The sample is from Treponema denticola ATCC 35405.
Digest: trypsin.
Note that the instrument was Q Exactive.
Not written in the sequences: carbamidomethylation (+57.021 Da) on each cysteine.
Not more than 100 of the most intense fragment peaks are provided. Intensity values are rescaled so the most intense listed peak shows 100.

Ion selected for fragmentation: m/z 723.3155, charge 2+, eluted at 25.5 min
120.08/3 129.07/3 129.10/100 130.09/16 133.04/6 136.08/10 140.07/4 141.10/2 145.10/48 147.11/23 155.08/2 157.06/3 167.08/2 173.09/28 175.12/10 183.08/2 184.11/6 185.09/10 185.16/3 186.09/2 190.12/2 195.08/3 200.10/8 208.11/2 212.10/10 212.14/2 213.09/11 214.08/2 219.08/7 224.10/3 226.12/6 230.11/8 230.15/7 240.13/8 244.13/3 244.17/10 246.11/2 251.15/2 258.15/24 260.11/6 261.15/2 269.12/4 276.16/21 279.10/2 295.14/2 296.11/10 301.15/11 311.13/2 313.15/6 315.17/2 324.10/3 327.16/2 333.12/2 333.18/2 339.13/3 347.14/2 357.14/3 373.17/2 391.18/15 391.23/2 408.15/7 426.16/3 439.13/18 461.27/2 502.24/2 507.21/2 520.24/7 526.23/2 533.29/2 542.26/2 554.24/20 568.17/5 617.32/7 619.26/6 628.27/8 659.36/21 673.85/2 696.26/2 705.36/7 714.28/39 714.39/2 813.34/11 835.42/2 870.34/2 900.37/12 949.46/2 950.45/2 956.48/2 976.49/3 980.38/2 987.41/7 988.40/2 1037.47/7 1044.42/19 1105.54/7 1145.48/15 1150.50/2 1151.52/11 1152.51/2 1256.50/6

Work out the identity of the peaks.
y(1)+ at 147.11, y(2)+ at 276.16, y(3)+ at 391.18, y(4)+ at 554.24, y(5)+ at 714.28, y(6)+ at 813.34, y(7)+ at 900.37, y(8)+ at 987.41, y(9)+ at 1044.42, y(10)+ at 1145.48, b(2)+ at 173.09, b(3)+ at 301.15, y(1)-H2O+ at 129.10, y(1)-NH3+ at 130.09, y(2)-H2O+ at 258.15, y(3)-H2O+ at 373.17, y(5)-H2O+ at 696.26, y(11)-NH3+ at 1256.50, y(11)-H2O++ at 628.27, b(2)-H2O+ at 155.08, a(2)+ at 145.10, internal AQ at 200.10, internal QT-H2O at 212.10, internal QT at 230.11, internal TGS at 246.11, internal VC at 260.11, internal YD at 279.10, internal CY-CO at 296.11, internal CY at 324.10, internal SVC at 347.14, internal CYD at 439.13, internal CYDE at 568.17, imm. C(cam) at 133.04, imm. Y at 136.08

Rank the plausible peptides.
TAQTGSSVCYDEK, 99%

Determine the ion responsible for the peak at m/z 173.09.
Ion b(2)+ is the peak at m/z 173.09: the first 2 residues (TA), charge 1+.

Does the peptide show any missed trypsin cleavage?
Zero missed sites.